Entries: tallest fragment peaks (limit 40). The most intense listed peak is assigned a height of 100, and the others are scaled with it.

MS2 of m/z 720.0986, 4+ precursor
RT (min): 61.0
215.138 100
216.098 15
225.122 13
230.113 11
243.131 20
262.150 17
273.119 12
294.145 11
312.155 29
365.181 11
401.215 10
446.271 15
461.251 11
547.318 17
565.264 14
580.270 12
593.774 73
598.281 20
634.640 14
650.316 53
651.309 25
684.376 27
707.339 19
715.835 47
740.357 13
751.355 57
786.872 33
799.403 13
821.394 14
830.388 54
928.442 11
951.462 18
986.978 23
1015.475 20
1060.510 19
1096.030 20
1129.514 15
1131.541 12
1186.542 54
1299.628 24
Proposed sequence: ELSANTAAFAK(gg)SAAMLGNSEDHTALSR - 0.99
PTMs: a diglycine remnant of ubiquitin on K11; Calculated monoisotopic mass: 2876.3723 Da; Precursor error: -2.4 ppm; Bond coverage: 20 of 26; Taxon: Mus musculus; Neutral mass: 2876.365 Da
Identified fragments:
215.138 100 a2
216.098 15 internal NT
225.122 13 b2-H2O
230.113 11 internal SAA
243.131 20 b2
262.150 17 y2
273.119 12 internal SAN
294.145 11 unknown
312.155 29 b3-H2O
365.181 11 unknown
401.215 10 internal AK(gg)S
446.271 15 y4
461.251 11 internal FAK(gg)
547.318 17 y5
565.264 14 y10++
580.270 12 unknown
593.774 73 y11++
598.281 20 b6-H2O
634.640 14 y17+++
650.316 53 y12++
651.309 25 unknown
684.376 27 y6
707.339 19 y19+++
715.835 47 y13++
740.357 13 b8-H2O
751.355 57 y14++
786.872 33 y15++
799.403 13 y7
821.394 14 unknown
830.388 54 y16++
928.442 11 y8
951.462 18 y17++
986.978 23 y18++
1015.475 20 y9
1060.510 19 y19++
1096.030 20 y20++
1129.514 15 y10
1131.541 12 y21++
1186.542 54 y11
1299.628 24 y12

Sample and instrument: The sample is from Mus musculus. Urea lysis, DTT reduction, iodoacetamide alkylation, trypsin digestion, C18 desalting, K-ε-GG antibody enrichment (PTMScan); nanoLC on 30 cm C18 column, Q Exactive Plus data-dependent top 10, positive mode. The sample: material: macrophages; treatment: lipopolysaccharide; extract: K-ε-GG ubiquitin remnant peptide enrichment. Protease for the digest: trypsin. Note that fragmentation was by HCD.